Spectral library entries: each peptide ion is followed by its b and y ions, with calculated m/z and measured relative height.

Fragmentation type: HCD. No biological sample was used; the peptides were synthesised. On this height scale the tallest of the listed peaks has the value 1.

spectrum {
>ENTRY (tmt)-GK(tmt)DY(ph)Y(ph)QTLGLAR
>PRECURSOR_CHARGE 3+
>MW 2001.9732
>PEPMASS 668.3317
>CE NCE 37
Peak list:
{175.12, 0.75} y(1)
{246.16, 0.16} y(2)
{287.19, 0.10} b(1)
{322.73, 0.08} b(2)^2
{359.24, 0.07} y(3)
{380.24, 1.00} b(3)^2
{416.26, 0.30} y(4)
{501.76, 0.12} b(4)^2
{529.35, 0.20} y(5)
{623.27, 0.10} b(5)^2
{630.39, 0.07} y(6)
{687.30, 0.17} b(6)^2
{737.82, 0.10} b(7)^2
{758.45, 0.09} y(7)
{822.88, 0.26} b(9)^2
{914.94, 0.19} b(11)^2
{1244.51, 0.08} y(9)
}

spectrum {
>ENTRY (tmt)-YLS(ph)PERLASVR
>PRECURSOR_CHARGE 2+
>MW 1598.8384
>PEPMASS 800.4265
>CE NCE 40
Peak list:
{175.12, 0.88} y(1)
{274.19, 0.11} y(2)
{361.22, 0.11} y(3)
{393.23, 1.00} b(1)
{432.26, 0.16} y(4)
{464.27, 0.12} y(8)^2
{506.32, 0.42} b(2)
{545.34, 0.20} y(5)
{701.44, 0.10} y(6)
{927.54, 0.09} y(8)
}

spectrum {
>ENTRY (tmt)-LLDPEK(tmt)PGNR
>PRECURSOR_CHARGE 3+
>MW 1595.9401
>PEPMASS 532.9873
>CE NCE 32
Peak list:
{175.12, 0.03} y(1)
{343.25, 0.03} b(1)
{400.75, 0.07} y(5)^2
{443.24, 0.03} y(4)
{456.34, 0.02} b(2)
{513.80, 1.00} y(7)^2
{571.37, 0.54} b(3)
{577.86, 0.06} b(6)^2
{627.85, 0.01} y(9)^2
{711.92, 0.02} b(9)^2
{797.46, 0.02} b(5)
}

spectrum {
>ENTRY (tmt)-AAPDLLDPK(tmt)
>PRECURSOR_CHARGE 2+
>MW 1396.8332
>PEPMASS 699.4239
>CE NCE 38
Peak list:
{301.21, 0.18} b(1)
{372.24, 0.24} b(2)
{376.28, 0.06} y(1)
{473.33, 1.00} y(2)
{584.32, 0.15} b(4)
{588.36, 0.04} y(3)
{697.41, 0.05} b(5)
{701.44, 0.01} y(4)
{810.49, 0.04} b(6)
{814.52, 0.02} y(5)
{925.52, 0.24} b(7)
{1026.60, 0.03} y(7)
}

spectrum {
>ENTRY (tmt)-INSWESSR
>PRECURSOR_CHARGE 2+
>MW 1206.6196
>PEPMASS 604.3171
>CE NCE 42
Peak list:
{175.12, 1.00} y(1)
{262.15, 0.19} y(2)
{343.25, 0.47} b(1)
{349.18, 0.70} y(3)
{457.30, 0.44} b(2)
{478.23, 0.10} y(4)
{544.33, 0.65} b(3)
{664.30, 0.09} y(5)
{730.41, 0.27} b(4)
{751.34, 0.14} y(6)
{859.45, 0.20} b(5)
{865.38, 0.22} y(7)
{946.48, 0.05} b(6)
}

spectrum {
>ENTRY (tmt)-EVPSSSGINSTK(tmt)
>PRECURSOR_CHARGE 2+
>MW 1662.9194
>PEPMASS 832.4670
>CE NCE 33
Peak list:
{359.21, 0.82} b(1)
{376.28, 0.18} y(1)
{458.28, 1.00} b(2)
{477.32, 0.09} y(2)
{555.33, 0.03} b(3)
{564.36, 0.10} y(3)
{603.83, 0.08} y(10)^2
{642.37, 0.05} b(4)
{653.36, 0.05} y(11)^2
{678.40, 0.14} y(4)
{729.40, 0.04} b(5)
{791.48, 0.02} y(5)
{816.43, 0.04} b(6)
{848.50, 0.06} y(6)
{873.45, 0.03} b(7)
{935.54, 0.05} y(7)
{986.54, 0.04} b(8)
{1022.57, 0.04} y(8)
{1100.58, 0.03} b(9)
{1109.60, 0.03} y(9)
{1187.61, 0.01} b(10)
{1206.65, 0.47} y(10)
{1288.66, 0.02} b(11)
{1305.72, 0.07} y(11)
}

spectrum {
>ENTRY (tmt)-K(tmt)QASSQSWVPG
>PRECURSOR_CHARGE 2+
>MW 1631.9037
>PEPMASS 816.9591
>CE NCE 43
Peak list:
{173.09, 0.94} y(2)
{272.16, 0.04} y(3)
{480.80, 0.42} b(5)^2
{544.83, 1.00} b(6)^2
{587.43, 0.30} b(1)
{588.34, 0.49} b(7)^2
{681.38, 0.04} b(8)^2
{715.49, 0.15} b(2)
{786.52, 0.11} b(3)
{873.56, 0.10} b(4)
{960.59, 0.11} b(5)
{1088.65, 0.15} b(6)
{1175.68, 0.11} b(7)
}